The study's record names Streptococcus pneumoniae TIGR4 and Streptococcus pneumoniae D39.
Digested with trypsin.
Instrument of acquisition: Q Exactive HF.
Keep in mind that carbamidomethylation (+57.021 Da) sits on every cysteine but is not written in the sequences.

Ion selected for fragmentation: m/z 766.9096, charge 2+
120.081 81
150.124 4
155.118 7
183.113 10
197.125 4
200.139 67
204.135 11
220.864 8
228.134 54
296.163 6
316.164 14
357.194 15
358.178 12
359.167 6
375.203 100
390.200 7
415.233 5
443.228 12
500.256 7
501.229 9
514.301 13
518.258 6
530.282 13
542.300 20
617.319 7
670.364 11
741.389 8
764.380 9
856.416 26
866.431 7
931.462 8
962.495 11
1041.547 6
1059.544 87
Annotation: [(120.081, "imm. F"), (200.139, "a2"), (204.135, "y2"), (228.134, "b2"), (296.163, "int. PPT"), (357.194, "b3-H2O"), (358.178, "b3-NH3"), (375.203, "b3"), (390.200, "y4"), (443.228, "int. PPTF"), (500.256, "y5-H2O"), (501.229, "y5-NH3"), (518.258, "y5"), (530.282, "y10++"), (542.300, "int. PPTFV"), (617.319, "y6"), (764.380, "y7"), (962.495, "y9"), (1041.547, "y10-H2O"), (1059.544, "y10")]
Putative IDs:
1. NLFVPPTFVQADGK (uncertain)
2. NIFVPPTFVQADGK (uncertain)
The I/L forms fit the peaks equally well.
Observed mass: 1531.805 Da